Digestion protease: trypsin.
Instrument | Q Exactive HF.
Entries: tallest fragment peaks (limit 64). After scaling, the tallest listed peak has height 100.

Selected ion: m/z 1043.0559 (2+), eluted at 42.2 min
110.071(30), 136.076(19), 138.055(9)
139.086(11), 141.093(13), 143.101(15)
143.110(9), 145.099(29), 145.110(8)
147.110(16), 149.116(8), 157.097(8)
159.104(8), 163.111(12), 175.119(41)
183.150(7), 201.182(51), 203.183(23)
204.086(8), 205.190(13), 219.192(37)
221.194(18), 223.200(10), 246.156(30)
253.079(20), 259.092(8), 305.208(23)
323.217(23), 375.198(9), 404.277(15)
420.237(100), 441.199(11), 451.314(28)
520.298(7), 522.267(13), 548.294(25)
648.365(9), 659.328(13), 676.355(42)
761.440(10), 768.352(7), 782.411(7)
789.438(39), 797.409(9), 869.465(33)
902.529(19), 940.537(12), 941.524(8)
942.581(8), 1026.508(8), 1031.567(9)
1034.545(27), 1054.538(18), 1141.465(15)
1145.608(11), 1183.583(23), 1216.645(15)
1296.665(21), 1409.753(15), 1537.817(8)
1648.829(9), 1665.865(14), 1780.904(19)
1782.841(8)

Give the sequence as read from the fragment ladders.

The precursor has m/z 1043.0559 and charge 2+, which gives a neutral mass of 2084.097 Da.

y ladder (C-terminus first), start = water + proton (19.018):
y1 175.119: +156.101 = R
y2 246.156: +71.037 = A
y3 375.198: +129.042 = E
y4 522.267: +147.069 = F
y5 659.328: +137.061 = H
y7 869.465: +210.137 = a gap that may be L/I + P (this step gives no order)
y9 1054.538: +185.073 = a gap that may be A + N, or G + Q (this step gives no order)
y10 1183.583: +129.045 = E
y11 1296.665: +113.082 = L/I
y12 1409.753: +113.088 = L/I
y13 1537.817: +128.064 = Q
y14 1665.865: +128.048 = Q
From the final y ion to the whole peptide (MH+): 419.24 = D with the terminal +304.21

For the b series, read from the N-terminus and start from a proton (1.007):
b1 420.237: +419.230 = D with the terminal +304.21
b2 548.294: +128.057 = Q
b3 676.355: +128.061 = Q
b4 789.438: +113.083 = L/I
b5 902.529: +113.091 = L/I
b6 1031.567: +129.038 = E
b7 1145.608: +114.041 = N
b8 1216.645: +71.037 = A

What the steps support is (+304.21)-DQQLLENA<gap 210.137>HFEAR; they leave the rest open. Mass does not tell L from I, so L stands for either.

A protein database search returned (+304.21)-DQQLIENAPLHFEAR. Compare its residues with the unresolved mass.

PL accounts for the 210.137 gap (calc. 210.137).
The peptide's calculated mass is 2084.096 Da.

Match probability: 99%
Marked peaks: 175.12 [y(1) +R], 246.16 [y(2) +A], 375.20 [y(3) +E], 522.27 [y(4) +F], 659.33 [y(5) +H], 869.47 [y(7) +PL], 1054.54 [y(9) +NA], 1183.58 [y(10) +E], 1296.67 [y(11) +I], 1409.75 [y(12) +L], 1537.82 [y(13) +Q], 1665.87 [y(14) +Q], 420.24 [b(1) +(+304.21)-D], 548.29 [b(2) +Q], 676.36 [b(3) +Q], 789.44 [b(4) +L], 902.53 [b(5) +I], 1031.57 [b(6) +E], 1145.61 [b(7) +N], 1216.65 [b(8) +A], 1648.83 [y(14)-NH3], 520.30 [a(2)], 648.37 [a(3)], 761.44 [a(4)], 1034.55 [parent-NH3²⁺], 110.07 [imm H]